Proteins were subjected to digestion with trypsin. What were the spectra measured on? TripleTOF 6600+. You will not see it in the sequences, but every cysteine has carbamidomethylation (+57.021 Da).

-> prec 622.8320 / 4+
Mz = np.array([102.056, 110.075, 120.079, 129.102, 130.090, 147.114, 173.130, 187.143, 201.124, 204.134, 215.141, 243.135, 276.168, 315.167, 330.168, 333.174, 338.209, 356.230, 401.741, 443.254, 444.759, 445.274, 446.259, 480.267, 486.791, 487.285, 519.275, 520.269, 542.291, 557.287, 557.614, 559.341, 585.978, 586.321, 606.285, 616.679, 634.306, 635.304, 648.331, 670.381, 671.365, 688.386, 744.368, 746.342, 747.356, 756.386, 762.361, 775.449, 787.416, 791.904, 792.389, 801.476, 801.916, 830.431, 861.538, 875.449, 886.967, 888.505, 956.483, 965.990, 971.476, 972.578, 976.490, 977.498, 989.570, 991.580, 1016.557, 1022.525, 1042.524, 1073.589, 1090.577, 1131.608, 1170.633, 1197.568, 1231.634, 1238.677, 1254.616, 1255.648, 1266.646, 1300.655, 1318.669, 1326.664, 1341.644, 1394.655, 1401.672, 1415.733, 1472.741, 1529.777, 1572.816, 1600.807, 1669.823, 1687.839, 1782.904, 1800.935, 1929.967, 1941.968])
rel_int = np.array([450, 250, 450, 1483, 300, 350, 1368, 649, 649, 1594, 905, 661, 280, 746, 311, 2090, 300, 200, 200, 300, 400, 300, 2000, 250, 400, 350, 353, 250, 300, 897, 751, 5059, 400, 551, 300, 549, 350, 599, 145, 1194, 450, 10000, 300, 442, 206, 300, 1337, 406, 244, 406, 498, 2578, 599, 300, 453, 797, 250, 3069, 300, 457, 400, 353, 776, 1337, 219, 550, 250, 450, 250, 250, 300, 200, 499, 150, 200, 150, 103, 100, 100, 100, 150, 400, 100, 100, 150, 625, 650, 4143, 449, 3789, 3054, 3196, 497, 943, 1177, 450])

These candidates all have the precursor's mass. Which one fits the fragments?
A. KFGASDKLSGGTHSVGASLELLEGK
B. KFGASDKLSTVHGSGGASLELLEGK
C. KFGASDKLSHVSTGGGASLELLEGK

Candidate C. How many b and y ions match? 20 for A, 22 for B and 25 for C.

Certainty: very strong, 99%
Assigned peaks: immonium E 102.056, immonium F 120.079, y(1)-H2O+ 129.102, y(1)+ 147.114, internal LS-CO 173.130, internal LS 201.124, y(2)+ 204.134, internal LE 243.135, b(2)+ 276.168, y(3)-H2O+ 315.167, internal SLE 330.168, y(3)+ 333.174, y(8)++ 444.759, y(4)+ 446.259, y(9)++ 480.267, y(12)-NH3++ 557.287, y(5)+ 559.341, b(6)+ 606.285, y(6)-H2O+ 670.381, y(6)-NH3+ 671.365, y(6)+ 688.386, b(16)-H2O++ 756.386, y(24)+++ 787.416, b(17)-H2O++ 791.904, b(17)-NH3++ 792.389, y(7)+ 801.476, b(8)-NH3+ 830.431, y(8)+ 888.505, b(20)-H2O++ 956.483, y(10)+ 1016.557, y(11)+ 1073.589, b(11)+ 1170.633, y(13)+ 1231.634, y(14)-H2O+ 1300.655, y(14)+ 1318.669, b(14)+ 1415.733, b(15)+ 1472.741, b(16)+ 1529.777, a(17)+ 1572.816, b(17)+ 1600.807, b(18)-H2O+ 1669.823, b(18)+ 1687.839, b(19)-H2O+ 1782.904, b(19)+ 1800.935, b(20)+ 1929.967
Probable co-eluting peptide: RKELTFLTIQDSDAVK, 3+, precursor 622.01. Ions: y(5)+ 519.275, y(6)+ 634.306, y(7)+ 762.361, b(6)+ 775.449, y(8)+ 875.449, y(9)+ 976.490